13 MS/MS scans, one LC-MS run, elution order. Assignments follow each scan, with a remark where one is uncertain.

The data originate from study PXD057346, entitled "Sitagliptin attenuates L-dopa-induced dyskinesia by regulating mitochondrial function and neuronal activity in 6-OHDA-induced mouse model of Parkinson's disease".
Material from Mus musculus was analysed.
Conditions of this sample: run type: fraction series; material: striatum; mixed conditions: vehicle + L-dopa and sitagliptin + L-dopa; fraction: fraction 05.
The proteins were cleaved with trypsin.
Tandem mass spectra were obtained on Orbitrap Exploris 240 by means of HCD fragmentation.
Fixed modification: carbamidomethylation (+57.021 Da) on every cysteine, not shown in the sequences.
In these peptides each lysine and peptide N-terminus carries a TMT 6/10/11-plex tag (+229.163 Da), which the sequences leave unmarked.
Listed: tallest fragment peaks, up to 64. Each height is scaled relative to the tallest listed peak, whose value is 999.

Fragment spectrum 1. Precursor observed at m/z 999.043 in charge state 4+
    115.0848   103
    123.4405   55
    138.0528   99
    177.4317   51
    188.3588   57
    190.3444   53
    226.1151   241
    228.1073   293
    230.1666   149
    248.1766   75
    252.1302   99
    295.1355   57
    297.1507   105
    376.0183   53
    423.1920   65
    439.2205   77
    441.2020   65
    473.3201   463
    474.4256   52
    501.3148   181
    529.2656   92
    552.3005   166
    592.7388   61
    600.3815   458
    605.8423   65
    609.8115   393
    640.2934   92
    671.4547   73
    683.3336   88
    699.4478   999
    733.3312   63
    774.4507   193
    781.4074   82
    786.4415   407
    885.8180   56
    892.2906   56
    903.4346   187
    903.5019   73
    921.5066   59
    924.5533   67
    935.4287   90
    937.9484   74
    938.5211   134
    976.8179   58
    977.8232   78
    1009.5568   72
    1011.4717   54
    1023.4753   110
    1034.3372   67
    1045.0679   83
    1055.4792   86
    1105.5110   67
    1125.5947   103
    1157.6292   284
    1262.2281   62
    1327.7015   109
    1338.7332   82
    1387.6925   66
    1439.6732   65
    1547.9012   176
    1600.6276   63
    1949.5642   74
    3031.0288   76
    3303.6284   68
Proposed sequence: TAVVVPQSQAQPATAPQAAAAQEPGIQAPVRQQPK as its M+1 isotope
Match confidence: 0.90
Bond coverage: 11 of 34
Protein match: AP2 associated kinase 1 (Aak1, A0A571BDM4)
Explained peaks: [(230.1666, "tag ion"), (297.1507, "int AQP"), (439.2205, "int PQAAA"), (441.2020, "int PQSQ"), (473.3201, "y2"), (501.3148, "b3"), (600.3815, "b4"), (640.2934, "int PQSQAQ"), (671.4547, "a5"), (699.4478, "b5"), (774.4507, "y12++"), (924.5533, "b7"), (938.5211, "y15++"), (1009.5568, "y17++"), (1045.0679, "y18++"), (1157.6292, "y20++"), (1327.7015, "y24++"), (1338.7332, "b11"), (1547.9012, "y12")]

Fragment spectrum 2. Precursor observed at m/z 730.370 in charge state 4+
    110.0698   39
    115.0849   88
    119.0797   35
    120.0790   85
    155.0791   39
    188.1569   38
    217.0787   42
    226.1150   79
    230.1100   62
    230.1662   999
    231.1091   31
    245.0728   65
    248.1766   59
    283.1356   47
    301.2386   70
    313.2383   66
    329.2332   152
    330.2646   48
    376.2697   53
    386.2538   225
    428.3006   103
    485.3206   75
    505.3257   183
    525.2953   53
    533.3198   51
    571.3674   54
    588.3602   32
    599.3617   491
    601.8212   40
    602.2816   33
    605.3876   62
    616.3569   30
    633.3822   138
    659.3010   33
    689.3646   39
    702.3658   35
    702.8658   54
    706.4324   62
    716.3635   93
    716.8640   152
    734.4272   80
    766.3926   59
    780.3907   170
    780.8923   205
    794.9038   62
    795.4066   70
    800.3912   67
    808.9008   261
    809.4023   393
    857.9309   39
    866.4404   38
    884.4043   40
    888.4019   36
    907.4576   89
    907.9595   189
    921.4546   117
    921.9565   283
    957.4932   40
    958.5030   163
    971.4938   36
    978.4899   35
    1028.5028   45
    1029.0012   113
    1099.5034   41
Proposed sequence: no confident match

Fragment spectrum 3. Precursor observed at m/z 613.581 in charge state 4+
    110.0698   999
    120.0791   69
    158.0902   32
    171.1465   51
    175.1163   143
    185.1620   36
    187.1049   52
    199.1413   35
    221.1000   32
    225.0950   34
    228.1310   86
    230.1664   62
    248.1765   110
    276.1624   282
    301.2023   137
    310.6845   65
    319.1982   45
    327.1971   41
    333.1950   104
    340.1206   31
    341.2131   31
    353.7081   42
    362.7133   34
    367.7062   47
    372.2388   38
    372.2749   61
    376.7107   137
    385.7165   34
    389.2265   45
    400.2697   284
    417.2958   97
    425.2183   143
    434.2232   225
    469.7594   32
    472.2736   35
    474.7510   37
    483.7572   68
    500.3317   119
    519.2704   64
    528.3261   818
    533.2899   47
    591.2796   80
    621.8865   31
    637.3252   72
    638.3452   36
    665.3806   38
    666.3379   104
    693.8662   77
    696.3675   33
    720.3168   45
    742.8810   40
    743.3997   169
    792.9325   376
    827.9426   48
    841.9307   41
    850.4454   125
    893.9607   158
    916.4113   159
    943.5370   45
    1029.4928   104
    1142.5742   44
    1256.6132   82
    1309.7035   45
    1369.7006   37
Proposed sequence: AVQHSN[Deamidated]VVINLIGREWETR
Match confidence: 0.99
Bond coverage: 13 of 18
Protein match: NADH dehydrogenase [ubiquinone] 1 alpha subcomplex subunit 9, mitochondrial (Ndufa9, Q9DC69)
Explained peaks: [(110.0698, "Imm-H"), (158.0902, "y1-NH3"), (171.1465, "int VV-CO"), (175.1163, "y1"), (199.1413, "int VV"), (225.0950, "int HS"), (228.1310, "int VQ"), (230.1664, "tag ion"), (276.1624, "y2"), (301.2023, "b1"), (327.1971, "int VIN"), (333.1950, "b4++"), (340.1206, "int HSN[Deamidated]"), (341.2131, "int INL"), (367.7062, "b5-H2O++"), (372.2749, "a2"), (376.7107, "b5++"), (400.2697, "b2"), (425.2183, "y10+++"), (434.2232, "b6++"), (474.7510, "b7-H2O++"), (483.7572, "b7++"), (500.3317, "a3"), (528.3261, "b3"), (533.2899, "b8++"), (591.2796, "y4"), (637.3252, "y10++"), (665.3806, "b4"), (693.8662, "y11++"), (720.3168, "y5"), (743.3997, "y12++"), (792.9325, "y13++"), (841.9307, "y14-NH3++"), (850.4454, "y14++"), (893.9607, "y15++"), (916.4113, "y7-NH3"), (1029.4928, "y8-NH3"), (1142.5742, "y9-NH3"), (1256.6132, "y10-NH3"), (1369.7006, "y11-NH3")]

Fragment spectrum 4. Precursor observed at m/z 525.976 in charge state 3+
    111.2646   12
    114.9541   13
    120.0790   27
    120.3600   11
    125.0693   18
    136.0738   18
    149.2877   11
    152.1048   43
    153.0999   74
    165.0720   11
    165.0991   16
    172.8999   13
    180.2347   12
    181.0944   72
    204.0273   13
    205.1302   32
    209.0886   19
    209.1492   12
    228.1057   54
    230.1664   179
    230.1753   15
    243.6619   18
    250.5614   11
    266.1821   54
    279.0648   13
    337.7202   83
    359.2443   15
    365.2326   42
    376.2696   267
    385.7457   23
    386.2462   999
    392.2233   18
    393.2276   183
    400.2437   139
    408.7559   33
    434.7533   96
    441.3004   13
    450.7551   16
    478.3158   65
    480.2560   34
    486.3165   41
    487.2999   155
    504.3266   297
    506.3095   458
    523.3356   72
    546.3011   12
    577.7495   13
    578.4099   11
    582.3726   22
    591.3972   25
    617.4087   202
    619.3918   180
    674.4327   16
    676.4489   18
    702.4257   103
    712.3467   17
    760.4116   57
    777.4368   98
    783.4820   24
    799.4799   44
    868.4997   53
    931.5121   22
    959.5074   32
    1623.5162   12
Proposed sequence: YLLT[Dehydrated]PCLQK
Match confidence: 0.90
Bond coverage: 8 of 8
Protein match: Proteasome assembly chaperone 2 (Psmg2, Q9EST4)
Explained peaks: [(136.0738, "Imm-Y"), (153.0999, "int T[Dehydrated]P-CO"), (181.0944, "int T[Dehydrated]P"), (230.1664, "tag ion"), (359.2443, "y1-NH3"), (365.2326, "a1"), (376.2696, "y1"), (393.2276, "b1"), (478.3158, "a2"), (486.3165, "y2-H2O"), (487.2999, "y2-NH3"), (504.3266, "y2"), (506.3095, "b2"), (591.3972, "a3"), (617.4087, "y3"), (619.3918, "b3"), (674.4327, "a4"), (702.4257, "b4"), (760.4116, "y4-NH3"), (777.4368, "y4"), (799.4799, "b5"), (931.5121, "a6"), (959.5074, "b6")]

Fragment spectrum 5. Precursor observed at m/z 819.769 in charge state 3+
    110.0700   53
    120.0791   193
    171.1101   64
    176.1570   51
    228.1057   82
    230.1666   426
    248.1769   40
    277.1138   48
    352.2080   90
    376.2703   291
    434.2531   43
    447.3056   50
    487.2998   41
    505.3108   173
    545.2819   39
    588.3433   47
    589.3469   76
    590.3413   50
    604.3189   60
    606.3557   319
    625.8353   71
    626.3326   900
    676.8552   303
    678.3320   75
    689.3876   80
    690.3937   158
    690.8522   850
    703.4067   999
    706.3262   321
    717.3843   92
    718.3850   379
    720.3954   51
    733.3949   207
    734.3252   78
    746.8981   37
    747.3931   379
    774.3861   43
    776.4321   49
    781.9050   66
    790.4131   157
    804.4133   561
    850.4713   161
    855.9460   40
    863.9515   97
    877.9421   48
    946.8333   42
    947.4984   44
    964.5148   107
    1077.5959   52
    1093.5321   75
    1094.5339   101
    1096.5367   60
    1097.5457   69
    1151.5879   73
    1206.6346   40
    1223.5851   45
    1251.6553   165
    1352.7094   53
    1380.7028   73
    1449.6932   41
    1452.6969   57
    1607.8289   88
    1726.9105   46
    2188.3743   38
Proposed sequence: GFKFDT[Dehydrated]DELNFPTEK
Match confidence: 0.45
Lower-ranked matches: GFKFDTD[Dehydrated]ELNFPTEK (confidence 0.25); GFKFD[Dehydrated]TDELNFPTEK (confidence 0.20)
Same sequence; the site is what is uncertain.
Protein match: Sodium/potassium-transporting ATPase subunit alpha-2 (Atp1a2, Q6PIE5)
Explained peaks for the first candidate: [(120.0791, "Imm-F"), (230.1666, "tag ion"), (352.2080, "y4++"), (376.2703, "y1"), (434.2531, "b2"), (487.2998, "y2-H2O"), (505.3108, "y2"), (588.3433, "y3-H2O"), (606.3557, "y3"), (626.3326, "b7++"), (690.8522, "b8++"), (703.4067, "y4"), (747.3931, "b9++"), (804.4133, "b10++"), (850.4713, "y5"), (877.9421, "b11++"), (964.5148, "y6"), (1077.5959, "y7"), (1206.6346, "y8"), (1251.6553, "b7"), (1352.7094, "a8"), (1380.7028, "b8"), (1607.8289, "b10")]

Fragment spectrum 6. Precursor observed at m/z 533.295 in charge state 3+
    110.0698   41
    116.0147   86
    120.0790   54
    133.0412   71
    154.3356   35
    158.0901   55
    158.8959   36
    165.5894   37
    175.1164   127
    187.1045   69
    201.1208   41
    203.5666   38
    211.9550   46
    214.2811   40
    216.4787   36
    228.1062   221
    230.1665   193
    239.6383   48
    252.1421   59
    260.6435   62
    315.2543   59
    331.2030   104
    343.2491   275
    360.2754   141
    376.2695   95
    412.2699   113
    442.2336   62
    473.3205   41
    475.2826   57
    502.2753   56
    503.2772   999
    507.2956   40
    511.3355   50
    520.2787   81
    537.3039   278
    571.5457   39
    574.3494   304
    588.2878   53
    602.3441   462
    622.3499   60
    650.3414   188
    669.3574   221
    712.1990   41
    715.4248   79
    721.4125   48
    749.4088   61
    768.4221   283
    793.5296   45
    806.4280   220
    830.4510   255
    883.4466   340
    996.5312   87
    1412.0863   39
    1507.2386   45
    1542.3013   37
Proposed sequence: ICVLDVD[Dehydrated]LQGVR
Match confidence: 0.80
Lower-ranked matches: other (confidence 0.20)
Explained peaks: [(133.0412, "Imm-C(cam)"), (158.0901, "y1-NH3"), (175.1164, "y1"), (230.1665, "tag ion"), (315.2543, "a1"), (331.2030, "y3"), (343.2491, "b1"), (475.2826, "a2"), (503.2772, "b2"), (574.3494, "a3"), (602.3441, "b3"), (669.3574, "y6"), (715.4248, "b4"), (768.4221, "y7"), (830.4510, "b5"), (883.4466, "y8"), (996.5312, "y9")]

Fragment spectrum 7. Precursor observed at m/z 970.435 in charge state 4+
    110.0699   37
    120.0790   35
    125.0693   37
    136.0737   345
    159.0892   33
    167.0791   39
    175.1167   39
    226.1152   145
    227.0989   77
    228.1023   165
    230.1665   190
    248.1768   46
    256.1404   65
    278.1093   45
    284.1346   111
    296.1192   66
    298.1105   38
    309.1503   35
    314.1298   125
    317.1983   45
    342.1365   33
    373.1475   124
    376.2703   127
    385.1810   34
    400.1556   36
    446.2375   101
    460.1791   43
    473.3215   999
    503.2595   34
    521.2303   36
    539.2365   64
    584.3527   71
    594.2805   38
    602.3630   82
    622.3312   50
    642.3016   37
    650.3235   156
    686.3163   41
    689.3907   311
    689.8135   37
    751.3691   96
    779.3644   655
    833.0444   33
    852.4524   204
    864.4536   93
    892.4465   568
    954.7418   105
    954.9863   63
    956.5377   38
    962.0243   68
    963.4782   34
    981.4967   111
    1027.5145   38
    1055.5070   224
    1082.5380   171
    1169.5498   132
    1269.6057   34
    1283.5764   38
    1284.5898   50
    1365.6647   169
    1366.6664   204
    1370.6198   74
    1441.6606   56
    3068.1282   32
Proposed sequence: SEGFELYNNSAQN[Deamidated]GSPESPQM[Oxidation]PWTEYSEPK
Match confidence: 0.80
Lower-ranked matches: other (confidence 0.20)
Explained peaks: [(120.0790, "Imm-F"), (136.0737, "Imm-Y"), (159.0892, "Imm-W"), (226.1152, "int PQ"), (227.0989, "int PE"), (230.1665, "tag ion"), (256.1404, "int PW-CO"), (278.1093, "int YN"), (284.1346, "int PW"), (296.1192, "int SPE-H2O"), (314.1298, "int SPE"), (317.1983, "b1"), (373.1475, "int PQM[Oxidation]"), (376.2703, "y1"), (385.1810, "int PWT"), (446.2375, "b2"), (460.1791, "int SPQM[Oxidation]"), (473.3215, "y2"), (503.2595, "b3"), (539.2365, "int PESPQ"), (584.3527, "y3-H2O"), (602.3630, "y3"), (622.3312, "a4"), (650.3235, "b4"), (689.3907, "y4"), (751.3691, "a5"), (779.3644, "b5"), (852.4524, "y5"), (864.4536, "a6"), (892.4465, "b6"), (963.4782, "y6-H2O"), (981.4967, "y6"), (1027.5145, "a7"), (1055.5070, "b7"), (1082.5380, "y7"), (1169.5498, "b8"), (1365.6647, "y9"), (1366.6664, "y9 iso1"), (1370.6198, "b10"), (1441.6606, "b11")]

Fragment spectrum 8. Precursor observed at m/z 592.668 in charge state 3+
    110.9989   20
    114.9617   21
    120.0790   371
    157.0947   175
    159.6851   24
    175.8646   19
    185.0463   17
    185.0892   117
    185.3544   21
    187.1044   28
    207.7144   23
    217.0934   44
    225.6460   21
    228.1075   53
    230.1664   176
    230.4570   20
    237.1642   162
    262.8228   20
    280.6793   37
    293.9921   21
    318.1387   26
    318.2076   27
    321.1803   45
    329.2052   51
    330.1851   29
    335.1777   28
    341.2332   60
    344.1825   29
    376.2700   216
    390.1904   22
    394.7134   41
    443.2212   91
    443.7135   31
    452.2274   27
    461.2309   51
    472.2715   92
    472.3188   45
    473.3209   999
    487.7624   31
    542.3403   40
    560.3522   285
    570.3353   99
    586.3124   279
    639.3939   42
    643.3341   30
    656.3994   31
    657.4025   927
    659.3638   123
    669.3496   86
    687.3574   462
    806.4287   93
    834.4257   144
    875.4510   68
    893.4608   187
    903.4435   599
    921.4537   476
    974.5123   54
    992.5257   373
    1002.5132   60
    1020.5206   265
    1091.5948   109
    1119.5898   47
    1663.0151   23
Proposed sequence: none found

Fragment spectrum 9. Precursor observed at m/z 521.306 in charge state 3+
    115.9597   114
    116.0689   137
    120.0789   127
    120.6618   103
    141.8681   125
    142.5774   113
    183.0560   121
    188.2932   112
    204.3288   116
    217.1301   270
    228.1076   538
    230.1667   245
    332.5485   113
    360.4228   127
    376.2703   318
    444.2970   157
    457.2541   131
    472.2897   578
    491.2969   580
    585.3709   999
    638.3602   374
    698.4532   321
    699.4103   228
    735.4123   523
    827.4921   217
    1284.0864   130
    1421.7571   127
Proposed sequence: LQ[Deamidated]LLEPFDK
Match confidence: 0.98
Bond coverage: 7 of 8
Protein match: Aconitate hydratase, mitochondrial (Aco2, Q99KI0)
Explained peaks: [(120.0789, "Imm-F"), (230.1667, "tag ion"), (376.2703, "y1"), (444.2970, "a2"), (472.2897, "b2"), (491.2969, "y2"), (585.3709, "b3"), (638.3602, "y3"), (698.4532, "b4"), (735.4123, "y4"), (827.4921, "b5")]

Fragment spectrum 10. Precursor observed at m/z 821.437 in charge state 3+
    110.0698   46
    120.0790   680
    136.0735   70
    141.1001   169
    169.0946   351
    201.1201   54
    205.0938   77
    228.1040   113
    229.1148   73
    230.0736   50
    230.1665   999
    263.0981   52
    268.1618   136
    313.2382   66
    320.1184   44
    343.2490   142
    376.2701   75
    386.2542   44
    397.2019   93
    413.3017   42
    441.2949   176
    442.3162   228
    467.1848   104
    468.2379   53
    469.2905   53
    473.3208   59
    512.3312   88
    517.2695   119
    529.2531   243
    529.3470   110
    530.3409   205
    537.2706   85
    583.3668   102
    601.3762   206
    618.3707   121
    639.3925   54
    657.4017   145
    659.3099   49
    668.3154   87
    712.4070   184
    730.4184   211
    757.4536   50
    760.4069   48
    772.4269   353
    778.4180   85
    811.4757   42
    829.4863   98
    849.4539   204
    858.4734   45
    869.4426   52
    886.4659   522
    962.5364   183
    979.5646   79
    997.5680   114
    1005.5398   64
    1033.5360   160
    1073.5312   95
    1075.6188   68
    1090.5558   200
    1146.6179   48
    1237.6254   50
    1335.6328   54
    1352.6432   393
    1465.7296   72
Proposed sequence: LVSQDNFGFDLPAVEAAT[Dehydrated]K
Match confidence: 0.90
Bond coverage: 16 of 18
Protein match: Spectrin beta chain, non-erythrocytic 1 (Sptbn1, Q62261)
Explained peaks: [(120.0790, "Imm-F"), (141.1001, "int PA-CO"), (169.0946, "int PA"), (201.1201, "int DL-CO"), (205.0938, "int FG"), (229.1148, "int DL"), (230.0736, "int DN"), (230.1665, "tag ion"), (263.0981, "int FD"), (268.1618, "int PAV"), (320.1184, "int GFD"), (343.2490, "b1"), (376.2701, "y1"), (397.2019, "int DLPA"), (441.2949, "y2-H2O"), (442.3162, "b2"), (467.1848, "int FGFD"), (468.2379, "int PAVEA"), (512.3312, "y3-H2O"), (529.3470, "b3"), (530.3409, "y3"), (583.3668, "y4-H2O"), (601.3762, "y4"), (639.3925, "b4-H2O"), (657.4017, "b4"), (712.4070, "y5-H2O"), (730.4184, "y5"), (772.4269, "b5"), (811.4757, "y6-H2O"), (829.4863, "y6"), (858.4734, "a6"), (869.4426, "b6-NH3"), (886.4659, "b6"), (979.5646, "y8-H2O"), (997.5680, "y8"), (1005.5398, "a7"), (1033.5360, "b7"), (1073.5312, "b8-NH3"), (1090.5558, "b8"), (1237.6254, "b9"), (1335.6328, "b10-NH3"), (1352.6432, "b10"), (1465.7296, "b11")]

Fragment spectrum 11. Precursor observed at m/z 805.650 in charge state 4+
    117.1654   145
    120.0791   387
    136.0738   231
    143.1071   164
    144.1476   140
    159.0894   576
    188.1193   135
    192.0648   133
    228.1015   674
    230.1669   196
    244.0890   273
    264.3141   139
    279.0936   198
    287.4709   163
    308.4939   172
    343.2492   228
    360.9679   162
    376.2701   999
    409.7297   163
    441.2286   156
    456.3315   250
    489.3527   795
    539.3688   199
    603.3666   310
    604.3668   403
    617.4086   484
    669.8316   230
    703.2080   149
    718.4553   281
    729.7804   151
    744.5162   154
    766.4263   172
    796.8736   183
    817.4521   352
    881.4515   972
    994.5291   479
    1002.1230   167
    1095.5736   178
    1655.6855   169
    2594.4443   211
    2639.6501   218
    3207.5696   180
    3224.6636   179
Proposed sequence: ILM[Oxidation]YDITNEESFNAVQDWSTQIK
Match confidence: 0.90
Bond coverage: 11 of 22
Explained peaks: [(120.0791, "Imm-F"), (136.0738, "Imm-Y"), (159.0894, "Imm-W"), (230.1669, "tag ion"), (244.0890, "int NE"), (279.0936, "int YD"), (343.2492, "b1"), (376.2701, "y1"), (456.3315, "b2"), (489.3527, "y2"), (539.3688, "b3-CH4SO"), (603.3666, "b3"), (617.4086, "y3"), (718.4553, "y4"), (766.4263, "b4"), (817.4521, "b5-CH4SO"), (881.4515, "b5"), (994.5291, "b6"), (1095.5736, "b7")]

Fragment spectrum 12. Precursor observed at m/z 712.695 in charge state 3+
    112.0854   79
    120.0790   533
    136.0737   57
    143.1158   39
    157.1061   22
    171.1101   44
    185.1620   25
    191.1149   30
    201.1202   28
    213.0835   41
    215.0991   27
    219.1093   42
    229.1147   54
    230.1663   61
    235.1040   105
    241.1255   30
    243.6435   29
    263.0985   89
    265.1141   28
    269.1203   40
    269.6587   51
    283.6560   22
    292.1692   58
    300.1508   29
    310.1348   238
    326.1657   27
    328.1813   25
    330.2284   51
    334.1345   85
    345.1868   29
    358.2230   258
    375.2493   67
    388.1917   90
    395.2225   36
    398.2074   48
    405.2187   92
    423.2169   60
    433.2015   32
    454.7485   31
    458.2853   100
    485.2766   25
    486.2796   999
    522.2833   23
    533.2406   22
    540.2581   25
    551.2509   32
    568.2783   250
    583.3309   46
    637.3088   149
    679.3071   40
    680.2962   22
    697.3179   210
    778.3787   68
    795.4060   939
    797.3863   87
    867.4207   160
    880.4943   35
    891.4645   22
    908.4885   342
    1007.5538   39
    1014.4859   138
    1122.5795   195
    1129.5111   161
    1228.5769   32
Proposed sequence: QQPPDLVDFAVEYFT[Dehydrated]R
Match confidence: 0.75
Lower-ranked matches: other (confidence 0.25)
Explained peaks: [(112.0854, "Imm-R-NH3"), (120.0790, "Imm-F"), (136.0737, "Imm-Y"), (143.1158, "int AV-CO"), (157.1061, "y1-H2O"), (171.1101, "int AV"), (191.1149, "int FA-CO"), (201.1202, "int DL-CO"), (213.0835, "int PD"), (215.0991, "int VD"), (219.1093, "int FA"), (229.1147, "int DL"), (230.1663, "tag ion"), (235.1040, "int DF-CO"), (241.1255, "y2-NH3"), (263.0985, "int DF"), (300.1508, "int AVE"), (310.1348, "int PPD"), (326.1657, "int PDL"), (328.1813, "int DLV"), (330.2284, "a1"), (334.1345, "int DFA"), (358.2230, "b1"), (388.1917, "y3-NH3"), (405.2187, "y3"), (423.2169, "int PPDL"), (433.2015, "int VDFA"), (458.2853, "a2"), (486.2796, "b2"), (522.2833, "int PPDLV"), (540.2581, "int PDLVD"), (551.2509, "y4-NH3"), (568.2783, "y4"), (583.3309, "b3"), (637.3088, "int PPDLVD"), (679.3071, "y5-H2O"), (680.2962, "y5-NH3"), (697.3179, "y5"), (778.3787, "b5-NH3"), (795.4060, "b5"), (867.4207, "y7"), (880.4943, "a6"), (891.4645, "b6-NH3"), (908.4885, "b6"), (1007.5538, "b7"), (1014.4859, "y8"), (1122.5795, "b8"), (1129.5111, "y9"), (1228.5769, "y10")]

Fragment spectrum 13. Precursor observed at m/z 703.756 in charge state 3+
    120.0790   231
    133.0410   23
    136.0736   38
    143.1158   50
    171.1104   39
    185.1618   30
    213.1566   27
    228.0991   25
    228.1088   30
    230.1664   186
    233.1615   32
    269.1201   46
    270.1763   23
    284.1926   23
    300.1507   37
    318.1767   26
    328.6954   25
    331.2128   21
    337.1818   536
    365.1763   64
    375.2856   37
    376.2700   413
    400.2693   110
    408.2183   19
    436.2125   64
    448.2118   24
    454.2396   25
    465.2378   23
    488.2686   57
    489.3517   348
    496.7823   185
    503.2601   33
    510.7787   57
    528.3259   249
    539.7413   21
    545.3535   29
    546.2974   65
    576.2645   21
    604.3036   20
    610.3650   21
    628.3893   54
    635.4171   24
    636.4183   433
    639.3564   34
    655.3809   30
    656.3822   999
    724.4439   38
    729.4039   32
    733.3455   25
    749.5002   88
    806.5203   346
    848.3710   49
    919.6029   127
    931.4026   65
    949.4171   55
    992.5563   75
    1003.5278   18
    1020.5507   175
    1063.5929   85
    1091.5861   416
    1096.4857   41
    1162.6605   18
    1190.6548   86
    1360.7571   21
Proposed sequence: AVQQPD[Dehydrated]GLAVLGIFLK
Match confidence: 0.85
Lower-ranked matches: other (confidence 0.15)
Bond coverage: 11 of 15
Protein match: Carbonic anhydrase 2 (Ca2, P00920)
Explained peaks: [(120.0790, "Imm-F"), (143.1158, "int GL-CO"), (171.1104, "int GL"), (185.1618, "int VL-CO"), (213.1566, "int VL"), (230.1664, "tag ion"), (270.1763, "int VLG"), (284.1926, "int LAV"), (318.1767, "int GIF"), (365.1763, "int PD[Dehydrated]GL"), (376.2700, "y1"), (400.2693, "b2"), (436.2125, "int PD[Dehydrated]GLA"), (489.3517, "y2"), (528.3259, "b3"), (545.3535, "y8++"), (628.3893, "a4"), (636.4183, "y3"), (639.3564, "b4-NH3"), (656.3822, "b4"), (749.5002, "y4"), (806.5203, "y5"), (919.6029, "y6"), (992.5563, "a8"), (1003.5278, "b8-NH3"), (1020.5507, "b8"), (1063.5929, "a9"), (1091.5861, "b9"), (1162.6605, "a10"), (1190.6548, "b10"), (1360.7571, "b12")]